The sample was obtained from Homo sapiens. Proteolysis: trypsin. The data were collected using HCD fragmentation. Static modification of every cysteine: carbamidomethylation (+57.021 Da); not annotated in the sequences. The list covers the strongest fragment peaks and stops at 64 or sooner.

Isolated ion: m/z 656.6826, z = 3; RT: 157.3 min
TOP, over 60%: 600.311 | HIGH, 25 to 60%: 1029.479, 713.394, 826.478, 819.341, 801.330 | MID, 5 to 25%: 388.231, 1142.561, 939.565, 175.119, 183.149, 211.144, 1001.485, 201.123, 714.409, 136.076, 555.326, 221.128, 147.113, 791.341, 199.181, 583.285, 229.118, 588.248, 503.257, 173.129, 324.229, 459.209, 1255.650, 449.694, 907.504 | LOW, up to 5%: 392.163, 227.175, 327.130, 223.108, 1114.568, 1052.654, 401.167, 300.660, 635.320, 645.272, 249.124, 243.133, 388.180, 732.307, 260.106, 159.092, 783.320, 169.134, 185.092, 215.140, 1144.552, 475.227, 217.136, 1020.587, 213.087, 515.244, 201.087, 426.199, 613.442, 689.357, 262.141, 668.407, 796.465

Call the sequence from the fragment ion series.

For the precursor at m/z 656.6826 in charge state 3+, the neutral mass is 1967.026 Da.

y ions: C-terminus first, starting mass water plus a proton (19.018):
y1 175.119: +156.101 = R
y3 388.231: +213.112 = tentatively G + R, or N + V, order unknown
y4 503.257: +115.026 = D
y5 600.311: +97.054 = P
y6 713.394: +113.083 = L/I
y7 826.478: +113.084 = L/I
y8 939.565: +113.087 = L/I
y9 1052.654: +113.089 = L/I
Taking the last y ion from MH+ leaves 915.38 = an unread stretch

Here is the b series, read from the N-terminus and starting from a proton (1.007):
b? 388.180: +387.173 = an unread stretch
b? 459.209: +71.029 = A
b? 645.272: +186.063 = tentatively W, or A + D, or E + G, order unknown
b? 732.307: +87.035 = S
b? 819.341: +87.034 = S
b? 1029.479: +210.138 = tentatively L/I + P, order unknown
b? 1142.561: +113.082 = L/I
b? 1255.650: +113.089 = L/I

The complement of y 1052.654 lies 97.05 from b 819.341: P

Putting the steps together: [gap 387.173]A[gap 186.063]SSPLLLLPD[gap 213.112]R. This is not a full sequence. Read L as L or I.

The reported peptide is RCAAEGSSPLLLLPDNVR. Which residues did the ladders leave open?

The gap of 387.173 is RC[+57.0215]A, calculated 387.169.
The gap of 186.063 is EG, calculated 186.064.
The gap of 213.112 is NV, calculated 213.111.
Whole peptide: calculated 1967.026 Da, measured 1967.026.

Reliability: very strong
Assignments: 600.311 -> y5 | 1029.479 -> b10 | 713.394 -> y6 | 826.478 -> y7 | 819.341 -> b8 | 801.330 -> b8-18 | 388.231 -> y3 | 1142.561 -> b11 | 939.565 -> y8 | 175.119 -> y1 | 183.149 -> internal PL-28 | 211.144 -> internal PL | 1001.485 -> a10 | 199.181 -> internal LL-28 | 583.285 -> y5-17 | 503.257 -> y4 | 324.229 -> internal PLL | 459.209 -> b4 | 1255.650 -> b12 | 449.694 -> b9-18^2 | 227.175 -> internal LL | 327.130 -> internal PDN | 1114.568 -> a11 | 1052.654 -> y9 | 401.167 -> b8-18^2 | 300.660 -> y5^2 | 645.272 -> b6 | 388.180 -> b3 | 732.307 -> b7 | 185.092 -> internal SP | 213.087 -> internal PD | 515.244 -> b10^2 | 201.087 -> internal AE | 426.199 -> internal PDNV